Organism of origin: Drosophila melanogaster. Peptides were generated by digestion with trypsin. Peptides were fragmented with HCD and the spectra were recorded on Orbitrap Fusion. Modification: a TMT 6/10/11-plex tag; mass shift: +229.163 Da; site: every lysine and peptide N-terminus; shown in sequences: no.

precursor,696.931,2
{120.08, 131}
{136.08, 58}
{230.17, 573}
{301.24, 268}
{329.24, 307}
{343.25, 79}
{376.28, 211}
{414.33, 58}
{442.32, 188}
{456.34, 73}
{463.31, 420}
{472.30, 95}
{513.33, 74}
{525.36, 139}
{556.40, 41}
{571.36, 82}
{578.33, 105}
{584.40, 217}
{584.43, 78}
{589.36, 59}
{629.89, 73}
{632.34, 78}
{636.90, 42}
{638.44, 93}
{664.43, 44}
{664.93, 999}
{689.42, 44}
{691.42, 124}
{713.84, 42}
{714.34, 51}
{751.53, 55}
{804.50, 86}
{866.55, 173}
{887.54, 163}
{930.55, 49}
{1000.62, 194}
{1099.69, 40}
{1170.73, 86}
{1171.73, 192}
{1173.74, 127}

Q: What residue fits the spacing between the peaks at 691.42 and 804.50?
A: The gap is 113.08, which matches leucine or isoleucine (L/I), residue mass 113.08.

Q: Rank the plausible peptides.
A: VLM(ox)ILDSK
Match probability: 99%

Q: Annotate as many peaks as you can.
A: 664.93 is precursor-CH4SO++ | 230.17 is tag ion | 463.31 is y(2)+ | 329.24 is b(1)+ | 301.24 is a(1)+ | 376.28 is y(1)+ | 1000.62 is y(7)-CH4SO+ | 442.32 is b(2)+ | 866.55 is b(6)-CH4SO+ | 887.54 is y(6)-CH4SO+ | 525.36 is b(3)-CH4SO+ | 691.42 is y(4)+ | 578.33 is y(3)+ | 638.44 is b(4)-CH4SO+ | 804.50 is y(5)+ | 589.36 is b(3)+ | 414.33 is a(2)+ | 751.53 is b(5)-CH4SO+ | 930.55 is b(6)+

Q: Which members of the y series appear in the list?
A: y1, y2, y3, y4 and y5.

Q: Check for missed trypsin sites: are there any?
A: Missed cleavages: none.